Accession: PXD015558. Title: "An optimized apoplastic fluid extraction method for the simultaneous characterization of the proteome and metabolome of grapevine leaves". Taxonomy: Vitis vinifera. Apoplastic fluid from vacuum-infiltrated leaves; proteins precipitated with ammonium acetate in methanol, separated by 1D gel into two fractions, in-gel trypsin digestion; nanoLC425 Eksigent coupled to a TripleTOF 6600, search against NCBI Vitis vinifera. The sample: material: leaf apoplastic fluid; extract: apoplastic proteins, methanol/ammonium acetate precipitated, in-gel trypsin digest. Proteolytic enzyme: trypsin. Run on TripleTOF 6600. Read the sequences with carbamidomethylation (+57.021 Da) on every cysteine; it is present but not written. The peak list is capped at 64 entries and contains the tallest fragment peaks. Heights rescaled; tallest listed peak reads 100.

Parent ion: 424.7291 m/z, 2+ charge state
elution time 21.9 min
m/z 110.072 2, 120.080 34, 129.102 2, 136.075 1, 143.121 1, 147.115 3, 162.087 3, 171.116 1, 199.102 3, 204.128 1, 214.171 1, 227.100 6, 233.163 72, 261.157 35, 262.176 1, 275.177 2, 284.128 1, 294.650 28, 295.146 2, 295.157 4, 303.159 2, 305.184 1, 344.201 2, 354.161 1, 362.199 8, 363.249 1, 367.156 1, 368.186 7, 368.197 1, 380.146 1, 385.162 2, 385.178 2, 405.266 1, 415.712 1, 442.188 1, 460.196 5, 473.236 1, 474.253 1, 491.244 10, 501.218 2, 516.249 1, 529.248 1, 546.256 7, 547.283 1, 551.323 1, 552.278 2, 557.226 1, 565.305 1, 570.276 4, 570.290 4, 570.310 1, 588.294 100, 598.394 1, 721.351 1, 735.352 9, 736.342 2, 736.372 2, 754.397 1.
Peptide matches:
#1 IFPEGTGK (confidence 99%)
Monoisotopic mass: 847.4440 Da
Error: -0.4 ppm
Matched intensity: 85%
Observed mass: 847.444 Da
Residues the ladder does not order: none
Fragment matches:
m/z 110.072 2 <?>, 120.080 34 <immonium F>, 129.102 2 <y1-18>, 136.075 1 <?>, 143.121 1 <?>, 147.115 3 <y1>, 162.087 3 <?>, 171.116 1 <?>, 199.102 3 <internal PE-28>, 204.128 1 <y2>, 214.171 1 <?>, 227.100 6 <internal PE>, 233.163 72 <a2>, 261.157 35 <b2>, 262.176 1 <?>, 275.177 2 <?>, 284.128 1 <?>, 294.650 28 <y6(2+)>, 295.146 2 <y6(2+) M+1>, 295.157 4 <y6(2+) M+1>, 303.159 2 <?>, 305.184 1 <y3>, 344.201 2 <y4-18>, 354.161 1 <?>, 362.199 8 <y4>, 363.249 1 <?>, 367.156 1 <?>, 368.186 7 <y7(2+)>, 368.197 1 <?>, 380.146 1 <?>, 385.162 2 <internal PEGT>, 385.178 2 <?>, 405.266 1 <?>, 415.712 1 <parent-18(2+)>, 442.188 1 <internal PEGTG>, 460.196 5 <?>, 473.236 1 <y5-18>, 474.253 1 <?>, 491.244 10 <y5>, 501.218 2 <?>, 516.249 1 <?>, 529.248 1 <?>, 546.256 7 <?>, 547.283 1 <?>, 551.323 1 <?>, 552.278 2 <?>, 557.226 1 <?>, 565.305 1 <?>, 570.276 4 <?>, 570.290 4 <y6-18>, 570.310 1 <?>, 588.294 100 <y6>, 598.394 1 <?>, 721.351 1 <?>, 735.352 9 <y7>, 736.342 2 <y7 M+1>, 736.372 2 <?>, 754.397 1 <?>.